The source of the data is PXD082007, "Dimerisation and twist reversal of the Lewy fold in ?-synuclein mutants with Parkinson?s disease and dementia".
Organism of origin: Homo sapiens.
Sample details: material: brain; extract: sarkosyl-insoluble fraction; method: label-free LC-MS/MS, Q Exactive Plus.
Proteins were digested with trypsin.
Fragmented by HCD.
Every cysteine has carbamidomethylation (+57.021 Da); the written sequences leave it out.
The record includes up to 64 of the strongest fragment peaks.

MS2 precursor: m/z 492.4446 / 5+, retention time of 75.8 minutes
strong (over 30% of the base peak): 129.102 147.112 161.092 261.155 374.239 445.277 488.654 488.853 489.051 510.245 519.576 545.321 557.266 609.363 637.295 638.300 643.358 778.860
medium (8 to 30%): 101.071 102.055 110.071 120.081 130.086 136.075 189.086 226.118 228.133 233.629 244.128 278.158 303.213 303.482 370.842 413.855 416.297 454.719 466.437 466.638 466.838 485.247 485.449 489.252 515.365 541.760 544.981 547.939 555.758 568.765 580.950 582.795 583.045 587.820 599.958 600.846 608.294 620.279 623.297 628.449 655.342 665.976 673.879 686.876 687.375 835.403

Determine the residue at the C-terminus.
The residue is lysine (K).

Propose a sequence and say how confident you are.
1. RYTCEQAARHPWIAGDTALNK: almost certain

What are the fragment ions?
147.112 -> y1, 261.155 -> y2, 374.239 -> y3, 445.277 -> y4, 568.765 -> b9(2+), 637.295 -> b10(2+), 778.860 -> b12(2+), 519.576 -> b12(3+), 835.403 -> b13(2+), 557.266 -> b13(3+), 580.950 -> b14(3+), 599.958 -> b15(3+), 638.300 -> b16(3+), 129.102 -> y1-18, 130.086 -> y1-17, 244.128 -> y2-17, 228.133 -> LN internal, 101.071 -> imm Q, 102.055 -> imm E, 110.071 -> imm H, 136.075 -> imm Y